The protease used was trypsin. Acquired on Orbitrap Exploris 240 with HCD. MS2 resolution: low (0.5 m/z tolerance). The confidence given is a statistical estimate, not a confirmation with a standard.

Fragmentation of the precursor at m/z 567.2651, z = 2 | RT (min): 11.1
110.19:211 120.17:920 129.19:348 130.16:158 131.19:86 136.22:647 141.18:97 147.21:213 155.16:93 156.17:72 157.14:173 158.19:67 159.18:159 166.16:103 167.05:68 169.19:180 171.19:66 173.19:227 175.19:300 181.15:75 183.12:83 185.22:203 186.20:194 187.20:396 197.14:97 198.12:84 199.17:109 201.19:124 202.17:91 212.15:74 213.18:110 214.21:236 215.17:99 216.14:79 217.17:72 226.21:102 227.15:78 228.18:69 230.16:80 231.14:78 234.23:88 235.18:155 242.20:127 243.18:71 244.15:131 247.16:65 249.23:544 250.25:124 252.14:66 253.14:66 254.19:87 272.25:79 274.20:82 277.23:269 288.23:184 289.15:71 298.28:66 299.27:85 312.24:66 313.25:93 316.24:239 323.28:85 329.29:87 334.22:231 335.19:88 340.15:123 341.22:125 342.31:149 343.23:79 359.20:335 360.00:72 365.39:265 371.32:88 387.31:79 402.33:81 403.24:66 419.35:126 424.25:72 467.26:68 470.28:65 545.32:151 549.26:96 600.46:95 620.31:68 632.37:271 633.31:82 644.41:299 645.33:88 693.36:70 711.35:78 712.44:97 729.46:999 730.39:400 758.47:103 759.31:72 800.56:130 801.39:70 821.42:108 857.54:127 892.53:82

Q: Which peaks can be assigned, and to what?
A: y1 +R (175.19); y3 +PS (359.20); y5 +GE (545.32); y6 +S (632.37); y7 +P (729.46); y7++ (365.39); y8 +A (800.56); b2 +EG (187.20); b3 +F (334.22); y1-H2O (157.14); y3-H2O (341.22); y4-H2O (470.28); y7-H2O (711.35); y7-NH3 (712.44); b2-H2O (169.19); b3-H2O (316.24); b4-H2O (387.31); a2 (159.18); Imm-F (120.17); y6 13C (633.31); y7 13C (730.39); y8 13C (801.39)

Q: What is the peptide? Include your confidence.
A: EGFAPSGEPSR (99%)

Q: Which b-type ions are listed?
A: b2 and b3.